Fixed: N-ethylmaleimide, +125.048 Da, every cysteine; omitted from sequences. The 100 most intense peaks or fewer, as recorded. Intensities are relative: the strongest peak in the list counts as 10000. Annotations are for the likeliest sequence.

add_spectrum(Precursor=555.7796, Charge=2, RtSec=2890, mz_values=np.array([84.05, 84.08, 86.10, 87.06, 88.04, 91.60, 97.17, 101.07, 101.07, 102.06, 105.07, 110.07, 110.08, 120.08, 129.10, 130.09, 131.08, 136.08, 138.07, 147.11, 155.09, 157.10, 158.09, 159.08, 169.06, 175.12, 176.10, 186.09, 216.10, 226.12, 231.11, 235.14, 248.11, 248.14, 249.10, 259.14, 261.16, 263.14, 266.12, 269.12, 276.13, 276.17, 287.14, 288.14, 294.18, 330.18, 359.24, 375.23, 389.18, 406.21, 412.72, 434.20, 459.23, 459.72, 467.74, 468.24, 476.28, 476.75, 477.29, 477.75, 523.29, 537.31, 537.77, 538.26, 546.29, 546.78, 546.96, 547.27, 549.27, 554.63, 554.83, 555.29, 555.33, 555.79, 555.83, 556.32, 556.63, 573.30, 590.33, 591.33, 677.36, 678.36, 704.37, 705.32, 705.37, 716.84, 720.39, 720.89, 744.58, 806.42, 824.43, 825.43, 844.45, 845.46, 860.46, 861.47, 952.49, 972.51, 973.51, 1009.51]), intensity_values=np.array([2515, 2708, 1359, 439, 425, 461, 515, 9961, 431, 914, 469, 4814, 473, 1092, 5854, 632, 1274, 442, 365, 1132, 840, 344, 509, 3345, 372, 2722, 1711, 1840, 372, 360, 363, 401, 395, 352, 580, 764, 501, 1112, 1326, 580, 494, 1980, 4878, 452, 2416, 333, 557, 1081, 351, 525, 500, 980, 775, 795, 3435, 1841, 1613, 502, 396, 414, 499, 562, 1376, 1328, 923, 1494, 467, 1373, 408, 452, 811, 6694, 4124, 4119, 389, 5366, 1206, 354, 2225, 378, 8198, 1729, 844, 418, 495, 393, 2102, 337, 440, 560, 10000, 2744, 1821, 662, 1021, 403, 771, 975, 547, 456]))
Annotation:
imm. Q-17: 84.05
imm. N: 87.06
imm. Q: 101.07
imm. F: 120.08
a2: 131.08
y1-17: 158.09
b2: 159.08
y1: 175.12
int. GQ: 186.09
int. NT: 216.10
int. QF-28: 248.14
a3: 259.14
b3-18: 269.12
int. QF: 276.13
y2: 276.17
b3: 287.14
b3+i: 288.14
y6-18^2: 330.18
y3: 375.23
a4: 406.21
y7^2: 412.72
b4: 434.20
y8-18^2: 467.74
y8-18^2+i: 468.24
y4: 476.28
y8^2: 476.75
y4+i: 477.29
p-18^2: 546.78
p-17^2: 547.27
y5-17: 573.30
y5: 590.33
y5+i: 591.33
y6: 677.36
y6+i: 678.36
y7-18: 806.42
y7: 824.43
y7+i: 825.43
y8: 952.49
y9: 1009.51
Possible sequences:
1. TGQFSNTVTR: 0.99
Monoisotopic mass: 1109.5465 Da; Mass error: -1.7 ppm; Backbone bonds with an ion: 9 of 9; Protein's organism: Drosophila melanogaster; Measured neutral mass: 1109.545 Da; Stretches of unproven order: none

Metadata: The specimen is from Drosophila melanogaster. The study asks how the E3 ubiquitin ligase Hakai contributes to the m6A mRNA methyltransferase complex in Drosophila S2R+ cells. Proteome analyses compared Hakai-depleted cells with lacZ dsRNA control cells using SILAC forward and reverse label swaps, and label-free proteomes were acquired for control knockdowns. Sample details: strain: S2R+; material: cells; genotype: control knockdown (lacZ dsRNA). Peptides were produced with trypsin as the protease. MS/MS on Q Exactive Plus, fragmentation by HCD.